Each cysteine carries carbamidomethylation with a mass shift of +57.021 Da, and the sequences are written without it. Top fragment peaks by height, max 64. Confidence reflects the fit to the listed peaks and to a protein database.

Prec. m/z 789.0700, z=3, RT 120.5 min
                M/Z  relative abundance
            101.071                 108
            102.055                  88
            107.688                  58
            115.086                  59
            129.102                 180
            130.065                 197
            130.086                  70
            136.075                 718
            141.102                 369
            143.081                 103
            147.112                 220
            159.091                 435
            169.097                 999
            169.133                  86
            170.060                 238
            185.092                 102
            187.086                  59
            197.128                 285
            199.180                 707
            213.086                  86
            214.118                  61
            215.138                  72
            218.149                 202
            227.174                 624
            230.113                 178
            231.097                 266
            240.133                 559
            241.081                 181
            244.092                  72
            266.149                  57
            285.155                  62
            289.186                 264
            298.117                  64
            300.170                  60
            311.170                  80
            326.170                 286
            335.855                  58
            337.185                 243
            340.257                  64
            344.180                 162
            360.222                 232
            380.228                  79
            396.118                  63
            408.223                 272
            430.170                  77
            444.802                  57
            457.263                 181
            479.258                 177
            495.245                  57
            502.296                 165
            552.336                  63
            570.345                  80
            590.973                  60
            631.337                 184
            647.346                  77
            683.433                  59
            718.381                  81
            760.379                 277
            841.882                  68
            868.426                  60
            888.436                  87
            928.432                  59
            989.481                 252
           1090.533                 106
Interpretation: LLLTEIWQDYTTQEEAAAAAK
Confidence in the match: 0.99
Other contenders: -
Modified residues: none | Calculated monoisotopic mass: 2364.1849 Da | Share of listed intensity explained: 63% | Bonds covered: 14 of 20 | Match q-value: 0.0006 | Observed mass: 2364.188 Da | Specificity: one end was not made by the enzyme | Residues whose order the peaks leave open: T4-E5, W7-Y10
Labelled peaks:
147.112  y1
218.149  y2
289.186  y3
360.222  y4
502.296  y6
631.337  y7
760.379  y8
888.436  y9
989.481  y10
495.245  y10^2
1090.533  y11
841.882  y15^2
227.174  b2
340.257  b3
570.345  b5
683.433  b6
129.102  y1-18
130.086  y1-17
552.336  b5-18
199.180  a2
115.086  AA-28 internal
143.081  AA internal
197.128  LT-18 internal
213.086  TE-18 internal
214.118  AAA internal
215.138  LT internal
230.113  TQ internal
231.097  TE internal
244.092  QD internal
285.155  AAAA internal
300.170  IW internal
326.170  LTE-18 internal
344.180  LTE internal
430.170  WQD internal
457.263  LLTE internal
101.071  Imm-Q
102.055  Imm-E
136.075  Imm-Y
159.091  Imm-W

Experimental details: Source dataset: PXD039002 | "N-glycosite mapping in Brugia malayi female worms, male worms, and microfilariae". This one is from Brugia malayi. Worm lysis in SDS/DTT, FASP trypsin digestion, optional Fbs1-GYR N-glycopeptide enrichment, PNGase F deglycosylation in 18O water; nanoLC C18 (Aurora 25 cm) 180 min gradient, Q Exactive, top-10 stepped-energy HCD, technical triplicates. Sample conditions: material: whole worms; time: adult female; treatment: PNGase F deglycosylation in 18O water; extract: total tryptic peptides (no enrichment). Enzyme: trypsin. Instrument: Q Exactive, HCD.